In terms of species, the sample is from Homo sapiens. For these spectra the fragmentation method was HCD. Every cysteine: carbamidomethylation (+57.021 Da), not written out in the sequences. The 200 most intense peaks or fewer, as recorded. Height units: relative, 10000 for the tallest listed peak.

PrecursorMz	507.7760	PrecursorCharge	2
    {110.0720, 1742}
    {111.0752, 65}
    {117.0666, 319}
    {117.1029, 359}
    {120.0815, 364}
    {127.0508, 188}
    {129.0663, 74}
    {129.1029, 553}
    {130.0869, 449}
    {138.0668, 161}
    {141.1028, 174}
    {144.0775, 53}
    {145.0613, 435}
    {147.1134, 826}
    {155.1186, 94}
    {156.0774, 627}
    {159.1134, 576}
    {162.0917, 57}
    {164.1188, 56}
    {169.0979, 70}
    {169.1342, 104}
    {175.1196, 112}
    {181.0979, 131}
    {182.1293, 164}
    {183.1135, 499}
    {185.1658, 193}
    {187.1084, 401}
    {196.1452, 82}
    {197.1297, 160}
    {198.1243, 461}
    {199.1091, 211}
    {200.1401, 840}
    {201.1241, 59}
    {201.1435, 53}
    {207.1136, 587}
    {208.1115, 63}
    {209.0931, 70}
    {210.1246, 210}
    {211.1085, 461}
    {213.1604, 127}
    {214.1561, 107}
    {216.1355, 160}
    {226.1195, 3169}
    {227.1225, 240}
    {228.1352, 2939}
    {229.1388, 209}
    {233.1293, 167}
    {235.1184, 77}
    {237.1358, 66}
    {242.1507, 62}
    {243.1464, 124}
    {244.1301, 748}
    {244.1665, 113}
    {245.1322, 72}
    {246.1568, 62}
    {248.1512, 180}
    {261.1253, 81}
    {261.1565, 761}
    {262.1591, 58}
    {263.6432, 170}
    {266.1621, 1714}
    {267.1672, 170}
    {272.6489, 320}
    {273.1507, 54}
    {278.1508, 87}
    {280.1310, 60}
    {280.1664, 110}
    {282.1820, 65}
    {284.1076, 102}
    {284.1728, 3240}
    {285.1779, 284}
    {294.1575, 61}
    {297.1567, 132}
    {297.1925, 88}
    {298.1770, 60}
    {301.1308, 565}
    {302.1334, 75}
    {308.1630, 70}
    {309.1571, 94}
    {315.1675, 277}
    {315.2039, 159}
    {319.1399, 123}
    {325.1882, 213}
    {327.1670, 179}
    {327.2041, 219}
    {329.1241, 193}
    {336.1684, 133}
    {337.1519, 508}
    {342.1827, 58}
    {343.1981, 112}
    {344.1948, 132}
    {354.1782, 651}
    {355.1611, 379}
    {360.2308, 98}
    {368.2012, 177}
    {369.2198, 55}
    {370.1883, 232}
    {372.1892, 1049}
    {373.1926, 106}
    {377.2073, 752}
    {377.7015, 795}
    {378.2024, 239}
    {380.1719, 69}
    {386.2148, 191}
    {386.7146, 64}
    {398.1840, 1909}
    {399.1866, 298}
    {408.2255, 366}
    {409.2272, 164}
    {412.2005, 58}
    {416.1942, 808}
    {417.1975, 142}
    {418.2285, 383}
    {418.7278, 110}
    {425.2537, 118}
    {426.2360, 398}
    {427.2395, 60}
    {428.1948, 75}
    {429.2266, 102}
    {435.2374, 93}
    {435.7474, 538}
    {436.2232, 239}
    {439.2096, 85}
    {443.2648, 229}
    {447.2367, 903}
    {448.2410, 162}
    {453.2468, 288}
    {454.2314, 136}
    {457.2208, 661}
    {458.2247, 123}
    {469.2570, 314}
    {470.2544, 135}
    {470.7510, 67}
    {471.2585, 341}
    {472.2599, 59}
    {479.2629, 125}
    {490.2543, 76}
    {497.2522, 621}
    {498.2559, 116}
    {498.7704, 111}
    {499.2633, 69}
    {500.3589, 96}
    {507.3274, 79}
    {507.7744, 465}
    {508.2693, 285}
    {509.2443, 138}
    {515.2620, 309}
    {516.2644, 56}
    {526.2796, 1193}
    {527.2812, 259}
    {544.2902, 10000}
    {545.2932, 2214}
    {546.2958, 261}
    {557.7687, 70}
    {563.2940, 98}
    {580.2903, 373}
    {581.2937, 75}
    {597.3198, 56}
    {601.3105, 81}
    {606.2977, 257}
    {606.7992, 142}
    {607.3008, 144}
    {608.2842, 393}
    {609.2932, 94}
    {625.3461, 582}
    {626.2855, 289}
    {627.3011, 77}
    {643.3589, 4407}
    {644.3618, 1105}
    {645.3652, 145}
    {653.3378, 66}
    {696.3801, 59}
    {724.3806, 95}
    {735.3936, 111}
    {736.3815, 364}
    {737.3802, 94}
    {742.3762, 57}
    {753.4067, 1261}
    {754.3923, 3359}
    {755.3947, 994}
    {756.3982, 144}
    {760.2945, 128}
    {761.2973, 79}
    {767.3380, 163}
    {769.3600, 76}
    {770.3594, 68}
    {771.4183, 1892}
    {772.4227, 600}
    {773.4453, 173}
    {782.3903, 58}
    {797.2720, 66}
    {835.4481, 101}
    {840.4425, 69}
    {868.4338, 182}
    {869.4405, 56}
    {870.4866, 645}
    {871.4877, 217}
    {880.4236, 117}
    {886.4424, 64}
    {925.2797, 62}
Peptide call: GSVQVPYHK
Reliability: 99%
Modified residues: none | Chemical formula: C46H71N13O13 | Cleavages seen: 8 of 8 | Protein: C-Jun-amino-terminal kinase-interacting protein 1 (MAPK8IP1, Q9UQF2) | Species: Homo sapiens
Assigned peaks: 147.1134 is y1+, 284.1728 is y2+, 447.2367 is y3+, 544.2902 is y4+, 272.6489 is y4++, 643.3589 is y5+, 771.4183 is y6+, 386.2148 is y6++, 870.4866 is y7+, 435.7474 is y7++, 479.2629 is y8++, 145.0613 is b2+, 244.1301 is b3+, 372.1892 is b4+, 471.2585 is b5+, 868.4338 is b8+, 129.1029 is y1-H2O+, 130.0869 is y1-NH3+, 266.1621 is y2-H2O+, 429.2266 is y3-H2O+, 526.2796 is y4-H2O+, 754.3923 is y6-NH3+, 377.7015 is y6-NH3++, 470.2544 is y8-H2O++, 127.0508 is b2-H2O+, 226.1195 is b3-H2O+, 354.1782 is b4-H2O+, 355.1611 is b4-NH3+, 453.2468 is b5-H2O+, 454.2314 is b5-NH3+, 117.0666 is a2+, 216.1355 is a3+, 344.1948 is a4+, 443.2648 is a5+, 840.4425 is a8+, 498.7704 is precursor-H2O++, 507.7744 is precursor++, 159.1134 is internal SV-CO, 169.0979 is internal SV-H2O, 169.1342 is internal VP-CO, 187.1084 is internal SV, 197.1297 is internal VP, 200.1401 is internal VQ-CO, 228.1352 is internal VQ, 233.1293 is internal PY-CO, 261.1253 is internal PY, 297.1567 is internal SVQ-H2O, 301.1308 is internal YH, 315.1675 is internal SVQ, 325.1882 is internal QVP, 327.2041 is internal VQV, 398.1840 is internal PYH, 497.2522 is internal VPYH, 110.0720 is Imm-H, 111.0752 is Imm-H isotope, 201.1435 is internal VQ-CO isotope, 227.1225 is b3-H2O+ isotope, 229.1388 is internal VQ isotope, 245.1322 is b3+ isotope, 267.1672 is y2-H2O+ isotope, 273.1507 is y4++ isotope, 285.1779 is y2+ isotope, 302.1334 is internal YH isotope, 373.1926 is b4+ isotope, 378.2024 is y6-NH3++ isotope, 386.7146 is y6++ isotope, 399.1866 is internal PYH isotope, 448.2410 is y3+ isotope, 472.2599 is b5+ isotope, 498.2559 is internal VPYH isotope, 499.2633 is internal VPYH 2nd isotope, 527.2812 is y4-H2O+ isotope, 545.2932 is y4+ isotope, 546.2958 is y4+ 2nd isotope, 644.3618 is y5+ isotope, 645.3652 is y5+ 2nd isotope, 755.3947 is y6-NH3+ isotope, 756.3982 is y6-NH3+ 2nd isotope, 772.4227 is y6+ isotope, 869.4405 is b8+ isotope, 871.4877 is y7+ isotope